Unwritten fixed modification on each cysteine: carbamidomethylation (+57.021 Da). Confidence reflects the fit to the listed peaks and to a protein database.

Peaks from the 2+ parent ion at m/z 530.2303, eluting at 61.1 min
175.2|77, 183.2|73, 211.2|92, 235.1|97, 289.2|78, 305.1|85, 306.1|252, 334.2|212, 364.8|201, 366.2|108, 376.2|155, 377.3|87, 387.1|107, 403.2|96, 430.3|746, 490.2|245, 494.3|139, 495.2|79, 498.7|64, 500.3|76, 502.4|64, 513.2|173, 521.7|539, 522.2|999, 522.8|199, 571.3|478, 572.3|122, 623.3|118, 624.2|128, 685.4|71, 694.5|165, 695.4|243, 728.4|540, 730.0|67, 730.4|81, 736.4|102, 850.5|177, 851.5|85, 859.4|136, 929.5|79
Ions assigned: 175.2 [y1 +R], 494.3 [y4 +TFA], 623.3 [y5 +E], 694.5 [y6 +A], 235.1 [b2 +M(+15.99)S], 366.2 [b3 +M], 376.2 [y3-NH3], 521.7 [precursor-H2O++]
Interpretation: M(+15.99)SMAETFAR 85%; MSM(+15.99)AETFAR 5%
Localization is not certain.
Elemental formula: C43H70N12O15S2
Precursor error: -6.1 ppm
Bonds covered: 5 of 8
Source protein: Mitochondrial-processing peptidase subunit beta (AB1Y20_022992, A0AB34JEX8)
Location: 405-413
Precursor neutral mass: 1058.446 Da
Residues whose order the peaks leave open: M1-S2, T6-A8

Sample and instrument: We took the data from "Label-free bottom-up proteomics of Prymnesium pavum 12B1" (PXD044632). The sample was prepared from Prymnesium parvum. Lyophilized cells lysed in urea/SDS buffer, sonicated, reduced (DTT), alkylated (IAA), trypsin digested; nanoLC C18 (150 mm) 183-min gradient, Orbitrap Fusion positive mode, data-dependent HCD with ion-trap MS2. Sample details: strain: 12B1; material: lyophilized cell pellet; extract: tryptic peptides (urea/SDS lysate). Proteins were digested with trypsin. The instrument was Orbitrap Fusion, and the fragmentation method was CID. The fragment scans are low resolution (about ±0.5 m/z).